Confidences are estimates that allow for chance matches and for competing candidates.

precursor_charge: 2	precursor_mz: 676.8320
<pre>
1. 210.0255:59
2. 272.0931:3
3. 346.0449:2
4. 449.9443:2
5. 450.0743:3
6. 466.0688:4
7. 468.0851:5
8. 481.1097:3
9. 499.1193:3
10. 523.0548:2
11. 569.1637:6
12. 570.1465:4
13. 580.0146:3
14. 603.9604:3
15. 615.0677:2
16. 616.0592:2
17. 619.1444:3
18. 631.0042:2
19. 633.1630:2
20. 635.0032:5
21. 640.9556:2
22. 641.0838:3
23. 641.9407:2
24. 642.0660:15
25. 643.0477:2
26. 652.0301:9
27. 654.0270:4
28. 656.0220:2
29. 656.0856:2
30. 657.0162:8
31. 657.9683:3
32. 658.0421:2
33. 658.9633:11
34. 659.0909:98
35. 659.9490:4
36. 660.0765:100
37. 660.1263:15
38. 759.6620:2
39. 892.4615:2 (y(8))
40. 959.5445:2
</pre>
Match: PAEYISDELTSK
Probability correct: 0.60
Other candidates: another sequence or form (0.40)

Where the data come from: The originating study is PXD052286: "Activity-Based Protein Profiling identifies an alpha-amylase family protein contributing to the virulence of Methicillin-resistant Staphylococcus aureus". Derived from Staphylococcus aureus. Digestion was done with trypsin. Instrument: LTQ Orbitrap, CID.